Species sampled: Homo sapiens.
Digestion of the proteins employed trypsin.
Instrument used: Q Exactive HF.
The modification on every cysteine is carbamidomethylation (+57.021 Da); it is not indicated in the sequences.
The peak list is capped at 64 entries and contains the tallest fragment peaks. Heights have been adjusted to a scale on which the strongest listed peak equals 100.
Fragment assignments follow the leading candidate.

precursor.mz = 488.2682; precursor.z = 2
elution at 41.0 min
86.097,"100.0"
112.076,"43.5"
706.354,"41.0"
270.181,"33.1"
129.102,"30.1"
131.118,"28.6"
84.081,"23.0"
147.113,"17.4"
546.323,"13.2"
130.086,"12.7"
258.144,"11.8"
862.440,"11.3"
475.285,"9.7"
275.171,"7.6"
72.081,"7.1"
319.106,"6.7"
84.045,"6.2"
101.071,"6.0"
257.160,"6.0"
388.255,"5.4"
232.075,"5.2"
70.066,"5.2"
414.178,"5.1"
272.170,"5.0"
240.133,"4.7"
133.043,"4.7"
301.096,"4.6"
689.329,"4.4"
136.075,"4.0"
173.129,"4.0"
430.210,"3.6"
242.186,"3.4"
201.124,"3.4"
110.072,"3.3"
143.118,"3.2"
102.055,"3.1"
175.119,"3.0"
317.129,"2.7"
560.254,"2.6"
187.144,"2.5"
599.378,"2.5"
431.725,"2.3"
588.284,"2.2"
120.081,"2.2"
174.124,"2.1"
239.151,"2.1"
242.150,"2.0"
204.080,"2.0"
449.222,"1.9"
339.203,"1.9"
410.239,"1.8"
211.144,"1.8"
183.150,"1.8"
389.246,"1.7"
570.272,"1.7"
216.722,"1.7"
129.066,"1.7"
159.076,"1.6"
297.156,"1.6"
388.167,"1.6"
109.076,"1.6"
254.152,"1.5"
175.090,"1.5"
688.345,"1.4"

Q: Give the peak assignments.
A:
84.045 Imm-Q-NH3
84.081 Imm-K-NH3
86.097 Imm-L/I
101.071 Imm-Q
129.102 y1-H2O
130.086 y1-NH3
133.043 Imm-C(cam)
147.113 y1
159.076 int AS
173.129 int SL-CO
201.124 int SL
204.080 int CA-CO
232.075 int CA
242.150 int LQ
242.186 a2
257.160 y2-H2O
258.144 y2-NH3
270.181 b2
275.171 y2
301.096 int CAS-H2O
317.129 int K[Formyl]C
319.106 int CAS
388.167 int K[Formyl]CA
388.255 y3
430.210 b3
431.725 y7^2
475.285 y4
546.323 y5
570.272 b5-H2O
588.284 b5
688.345 y6-H2O
689.329 y6-NH3
706.354 y6
862.440 y7

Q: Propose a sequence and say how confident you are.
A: LK[Formyl]CASLQK, probability 90%

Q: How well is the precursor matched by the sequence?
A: theoretical_mz=488.2682; error=-0.1 ppm.